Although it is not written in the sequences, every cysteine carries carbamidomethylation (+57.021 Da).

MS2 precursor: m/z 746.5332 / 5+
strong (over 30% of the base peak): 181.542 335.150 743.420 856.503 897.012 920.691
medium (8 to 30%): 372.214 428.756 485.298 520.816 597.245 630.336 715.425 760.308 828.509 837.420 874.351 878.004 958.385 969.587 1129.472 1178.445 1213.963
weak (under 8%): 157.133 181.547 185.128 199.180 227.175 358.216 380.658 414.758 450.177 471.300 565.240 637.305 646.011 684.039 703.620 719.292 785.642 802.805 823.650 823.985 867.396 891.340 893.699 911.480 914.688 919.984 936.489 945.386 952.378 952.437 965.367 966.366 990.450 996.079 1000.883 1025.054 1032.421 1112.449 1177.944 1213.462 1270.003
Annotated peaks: internal-IA-CO (157.133), internal-IA (185.128), internal-LL-CO (199.180), internal-LL (227.175), y2 (335.150), b7 2+ (372.214), y5 2+ (380.658), b8 2+ (428.756), y3 (450.177), b9 2+ (485.298), b10 2+ (520.816), y9 2+ (565.240), y4 (597.245), b6 (630.336), a7 (715.425), b7 (743.420), y5 (760.308), y20 3+ (823.650), y20 3+ 13C (823.985), a8 (828.509), b8 (856.503), b23 3+ (867.396), y6 (874.351), y21 3+ (878.004), y22 3+ (897.012), y23 3+ (920.691), y7 (945.386), b26 3+ (952.437), y24 3+ (958.385), b9 (969.587), b27 3+ (990.450), y25 3+ (996.079), y8 (1032.421), y9-NH3 (1112.449), y9 (1129.472)
Sequences that fit: {"RPYGVGLLIAGYDDMGPHIFQTCPSANYFDCR plus a calcium ion in place of two protons (+37.947 Da), site not determined": 0.40}
Neutral mass: 3727.630 Da

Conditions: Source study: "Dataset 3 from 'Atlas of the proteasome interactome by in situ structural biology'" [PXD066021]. The sample material stems from Homo sapiens. Sample details: strain: HCT116; material: cells; genotype: RPN11 biotin-TEV tagged knock-in; treatment: in situ SDA UV crosslinking. The proteins underwent trypsin digestion. Instrument | Orbitrap Eclipse.